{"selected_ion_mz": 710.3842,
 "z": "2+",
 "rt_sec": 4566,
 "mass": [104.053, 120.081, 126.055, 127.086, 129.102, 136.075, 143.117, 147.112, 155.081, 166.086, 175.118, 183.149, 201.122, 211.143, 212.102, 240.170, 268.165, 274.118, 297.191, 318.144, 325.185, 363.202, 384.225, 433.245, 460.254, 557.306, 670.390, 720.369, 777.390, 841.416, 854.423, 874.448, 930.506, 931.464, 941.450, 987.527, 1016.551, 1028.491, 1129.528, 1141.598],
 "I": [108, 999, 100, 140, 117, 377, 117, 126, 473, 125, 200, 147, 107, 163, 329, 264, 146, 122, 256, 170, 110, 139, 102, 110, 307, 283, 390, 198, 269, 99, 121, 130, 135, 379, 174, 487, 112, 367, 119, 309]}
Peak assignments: 120.081 = F immonium | 136.075 = Y immonium | 166.086 = y1 | 183.149 = a2 | 211.143 = b2 | 212.102 = int. GPG | 268.165 = int. PGI | 318.144 = int. PYG | 325.185 = int. GPGI | 363.202 = int. PPPA | 433.245 = y4 | 460.254 = int. PPPPA | 557.306 = int. PPPPPA | 670.390 = b7 | 930.506 = b9 | 987.527 = b10 | 1141.598 = b12
ID: IPPPPPAPYGPGIF
Confidence: good, 90%
Bond coverage: 6 of 13 | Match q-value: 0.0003 | Protein's organism: Homo sapiens | Termini: one end was not made by the enzyme

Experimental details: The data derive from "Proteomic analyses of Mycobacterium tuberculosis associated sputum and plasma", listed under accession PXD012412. The study covers Mycobacterium tuberculosis and Homo sapiens. Experimental condition: extract: FASP tryptic digest. Digestion: trypsin. For these measurements the instrument was Q Exactive and fragmentation was done by HCD.